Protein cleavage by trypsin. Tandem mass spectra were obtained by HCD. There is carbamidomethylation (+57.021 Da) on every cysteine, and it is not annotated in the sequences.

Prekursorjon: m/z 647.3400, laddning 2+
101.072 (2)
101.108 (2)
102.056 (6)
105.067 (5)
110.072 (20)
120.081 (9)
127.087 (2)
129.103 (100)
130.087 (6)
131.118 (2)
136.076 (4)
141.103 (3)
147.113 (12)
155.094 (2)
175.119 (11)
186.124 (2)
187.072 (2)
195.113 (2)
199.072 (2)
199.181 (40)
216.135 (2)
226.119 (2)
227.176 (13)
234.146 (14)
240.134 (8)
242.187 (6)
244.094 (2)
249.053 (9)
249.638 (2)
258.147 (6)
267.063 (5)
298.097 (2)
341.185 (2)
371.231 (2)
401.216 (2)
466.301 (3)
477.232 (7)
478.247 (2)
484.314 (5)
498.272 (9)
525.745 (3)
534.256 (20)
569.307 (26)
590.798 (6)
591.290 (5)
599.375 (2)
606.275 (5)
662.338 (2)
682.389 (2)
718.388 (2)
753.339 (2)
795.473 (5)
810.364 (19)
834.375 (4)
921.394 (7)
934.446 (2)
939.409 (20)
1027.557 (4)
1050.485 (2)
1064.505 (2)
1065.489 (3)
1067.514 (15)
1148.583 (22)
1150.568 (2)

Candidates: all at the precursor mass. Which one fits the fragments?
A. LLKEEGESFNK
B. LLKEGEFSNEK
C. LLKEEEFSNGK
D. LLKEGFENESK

D.

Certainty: 0.99
What each peak is: 129.103 -> y_1-H2O | 199.181 -> a_2 | 939.409 -> y_8 | 534.256 -> y_9++ | 810.364 -> y_7 | 1067.514 -> y_9 | 234.146 -> y_2 | 227.176 -> b_2 | 147.113 -> y_1 | 120.081 -> imm F | 240.134 -> int(KE-H2O) | 477.232 -> y_4 | 921.394 -> y_8-H2O | 242.187 -> int(LK) | 130.087 -> y_1-NH3 | 258.147 -> int(KE) | 102.056 -> imm E | 590.798 -> y_10++ | 484.314 -> b_4 | 606.275 -> y_5 | 525.745 -> y_9-NH3++ | 466.301 -> b_4-H2O | 216.135 -> y_2-H2O | 371.231 -> int(LKE) | 244.094 -> int(EN) | 753.339 -> y_6 | 1050.485 -> y_9-NH3 | 187.072 -> int(EG) | 101.108 -> imm K